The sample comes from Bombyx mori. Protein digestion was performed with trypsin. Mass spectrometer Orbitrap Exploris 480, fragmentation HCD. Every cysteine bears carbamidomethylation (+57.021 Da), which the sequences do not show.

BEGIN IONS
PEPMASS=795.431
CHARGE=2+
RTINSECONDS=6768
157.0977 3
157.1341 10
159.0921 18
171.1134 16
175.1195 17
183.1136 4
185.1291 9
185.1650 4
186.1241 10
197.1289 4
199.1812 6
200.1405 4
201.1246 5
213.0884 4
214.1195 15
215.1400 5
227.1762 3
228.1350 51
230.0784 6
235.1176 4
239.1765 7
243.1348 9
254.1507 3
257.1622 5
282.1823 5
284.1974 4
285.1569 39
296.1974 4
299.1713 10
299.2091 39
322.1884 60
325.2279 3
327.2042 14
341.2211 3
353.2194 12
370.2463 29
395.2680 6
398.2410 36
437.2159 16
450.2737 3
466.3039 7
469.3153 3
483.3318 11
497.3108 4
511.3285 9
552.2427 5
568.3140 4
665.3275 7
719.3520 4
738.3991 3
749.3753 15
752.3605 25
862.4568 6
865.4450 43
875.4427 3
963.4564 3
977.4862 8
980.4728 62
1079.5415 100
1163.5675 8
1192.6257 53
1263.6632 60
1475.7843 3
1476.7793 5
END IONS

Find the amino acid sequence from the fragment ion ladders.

Since the precursor at m/z 795.431 has charge 2+, its neutral mass is 1588.847 Da.

y ions read from the C-terminal end; the starting point is water plus a proton (19.018):
y1 175.1195: +156.1017 = R
y2 322.1884: +147.0689 = F
y3 437.2159: +115.0275 = D
y4 552.2427: +115.0268 = D
y5 665.3275: +113.0848 = L/I
y6 752.3605: +87.0330 = S
y7 865.4450: +113.0845 = L/I
y8 980.4728: +115.0278 = D
y9 1079.5415: +99.0687 = V
y10 1192.6257: +113.0842 = L/I
y11 1263.6632: +71.0375 = A
y ion 1476.7793: +213.1161 = a gap (could be G + R, or N + V, in either order)
What is left from the last y ion to MH+: 113.08 = L/I

Reading the b ions from the N-terminus, with a proton (1.007) as the start:
b2 171.1134: +170.1061 = a gap (could be A + V, or G + L/I, in either order)
b3 228.1350: +57.0216 = G
b4 327.2042: +99.0692 = V
b5 398.2410: +71.0368 = A
b6 511.3285: +113.0875 = L/I

Between the cleavages of b 171.1134 and y 1476.7793, by the precursor mass: 57.03 = G

The matching peptide is LGGVAIVDLSLDDFR; 1588.846 Da is its calculated mass. The ladders do not distinguish L from I.

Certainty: 99%
Peak labels: 1079.5415 y9, 980.4728 y8, 322.1884 y2, 1263.6632 y11, 1192.6257 y10, 228.1350 b3, 865.4450 y7, 285.1569 int GGVA, 299.2091 a4, 398.2410 b5, 370.2463 a5, 752.3605 y6, 175.1195 y1, 171.1134 b2, 437.2159 y3, 214.1195 int GGV, 327.2042 b4, 483.3318 a6, 157.1341 int AI-28, 185.1291 int AI, 511.3285 b6, 665.3275 y5, 1476.7793 y14, 552.2427 y4, 201.1246 int LS, 183.1136 int LS-18, 200.1405 a3, 284.1974 int VAI, 341.2211 int GVAI, 157.0977 int GV